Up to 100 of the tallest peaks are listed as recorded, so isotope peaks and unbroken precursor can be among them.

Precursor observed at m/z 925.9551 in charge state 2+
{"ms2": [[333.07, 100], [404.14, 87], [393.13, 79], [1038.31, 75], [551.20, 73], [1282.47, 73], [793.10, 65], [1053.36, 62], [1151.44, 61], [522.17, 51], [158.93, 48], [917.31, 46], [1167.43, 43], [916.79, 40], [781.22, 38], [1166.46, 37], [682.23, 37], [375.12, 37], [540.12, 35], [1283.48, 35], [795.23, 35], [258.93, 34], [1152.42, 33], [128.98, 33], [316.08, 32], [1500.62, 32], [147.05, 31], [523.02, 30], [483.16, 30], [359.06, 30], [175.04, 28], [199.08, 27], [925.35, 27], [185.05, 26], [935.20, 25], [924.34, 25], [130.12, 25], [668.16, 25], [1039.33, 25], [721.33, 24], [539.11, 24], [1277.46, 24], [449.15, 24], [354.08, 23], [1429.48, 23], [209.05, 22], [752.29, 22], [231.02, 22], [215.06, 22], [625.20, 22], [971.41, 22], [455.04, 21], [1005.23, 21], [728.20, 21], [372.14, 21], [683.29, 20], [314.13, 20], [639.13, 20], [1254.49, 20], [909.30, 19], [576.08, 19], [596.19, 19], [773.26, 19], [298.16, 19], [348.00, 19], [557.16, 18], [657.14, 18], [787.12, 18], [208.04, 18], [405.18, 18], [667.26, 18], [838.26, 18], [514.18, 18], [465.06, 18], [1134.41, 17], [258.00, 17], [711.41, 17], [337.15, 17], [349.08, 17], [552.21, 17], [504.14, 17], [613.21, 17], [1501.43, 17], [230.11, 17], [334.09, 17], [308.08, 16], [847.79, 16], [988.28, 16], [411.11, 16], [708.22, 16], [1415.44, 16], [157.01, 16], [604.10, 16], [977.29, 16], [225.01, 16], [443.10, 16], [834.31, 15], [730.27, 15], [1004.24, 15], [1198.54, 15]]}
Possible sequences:
1. QPTTEQIEELMFAWK | almost certain
Chemical formula: C84H127N19O26S | Bonds covered: 9 of 14 | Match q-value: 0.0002 | Neutral mass: 1849.896 Da
Interpreted peaks: y1 = 147.05, y2 = 333.07, y3 = 404.14, y4 = 551.20, y5 = 682.23, y6 = 795.23, y8 = 1053.36, y9 = 1166.46, b5 = 557.16, y1-H2O = 128.98, y2-NH3 = 316.08, b2-H2O = 208.04, b2-NH3 = 209.05, b4-NH3 = 411.11, b5-H2O = 539.11, b5-NH3 = 540.12, b6-H2O = 667.26, b6-NH3 = 668.16, b8-H2O = 909.30, b10-H2O = 1151.44, b11-H2O = 1282.47, b12-H2O = 1429.48, b13-H2O = 1500.62, a6 = 657.14, precursor-H2O++ = 917.31, imm W = 158.93, y3 isotope = 405.18, y4 isotope = 552.21, y5 isotope = 683.29, b10-H2O isotope = 1152.42, b11-H2O isotope = 1283.48, b13-H2O isotope = 1501.43

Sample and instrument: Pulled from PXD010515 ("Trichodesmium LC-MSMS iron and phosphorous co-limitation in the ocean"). Taxon: Trichodesmium erythraeum IMS101. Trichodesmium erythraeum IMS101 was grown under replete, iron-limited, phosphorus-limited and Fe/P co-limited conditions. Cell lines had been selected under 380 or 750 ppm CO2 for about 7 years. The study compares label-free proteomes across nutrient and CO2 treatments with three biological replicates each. Sample conditions: strain: IMS101. Digestion of the proteins employed trypsin. Spectra from Orbitrap Fusion. Fragment masses are of low resolution, good to about 0.5 m/z.